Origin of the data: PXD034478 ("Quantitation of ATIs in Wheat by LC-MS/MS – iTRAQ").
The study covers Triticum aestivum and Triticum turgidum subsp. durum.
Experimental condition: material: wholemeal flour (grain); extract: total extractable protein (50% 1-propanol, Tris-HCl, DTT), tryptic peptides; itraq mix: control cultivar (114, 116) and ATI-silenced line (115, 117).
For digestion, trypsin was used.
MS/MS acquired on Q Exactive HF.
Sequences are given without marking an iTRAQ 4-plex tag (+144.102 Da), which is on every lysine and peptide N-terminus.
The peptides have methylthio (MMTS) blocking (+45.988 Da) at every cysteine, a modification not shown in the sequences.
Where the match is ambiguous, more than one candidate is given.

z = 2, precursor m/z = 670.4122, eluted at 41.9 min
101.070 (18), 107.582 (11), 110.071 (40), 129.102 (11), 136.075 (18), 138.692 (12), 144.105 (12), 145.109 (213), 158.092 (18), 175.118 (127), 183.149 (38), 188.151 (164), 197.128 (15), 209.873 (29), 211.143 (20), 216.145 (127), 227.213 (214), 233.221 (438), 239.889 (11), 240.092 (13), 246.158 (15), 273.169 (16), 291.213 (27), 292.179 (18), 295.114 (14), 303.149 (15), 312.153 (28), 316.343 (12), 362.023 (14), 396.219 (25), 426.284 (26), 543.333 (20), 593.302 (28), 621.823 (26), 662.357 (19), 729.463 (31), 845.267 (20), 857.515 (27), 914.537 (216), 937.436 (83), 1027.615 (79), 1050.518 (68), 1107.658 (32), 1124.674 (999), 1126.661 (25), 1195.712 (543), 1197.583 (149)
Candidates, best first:
#1 APLGQNTLLLR (secure, 99%)
PTMs: only the fixed ones | Formula: C57[13C]3H106N17[15N]O16 | Calculated monoisotopic mass: 1338.8105 Da | Precursor mass error: -0.5 ppm | Intensity explained: 51% | Cleavages seen: 6 of 10 | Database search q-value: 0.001 | Precursor neutral mass: 1338.810 Da | Order not fixed by the main ion series: N6-L10
Labelled peaks: 175.118 is y1, 729.463 is y6, 857.515 is y7, 914.537 is y8, 1027.615 is y9, 1124.674 is y10, 216.145 is b1, 426.284 is b3, 158.092 is y1-NH3, 188.151 is a1, 183.149 is internal PL-CO, 211.143 is internal PL, 101.070 is imm(Q), 145.109 is tag ion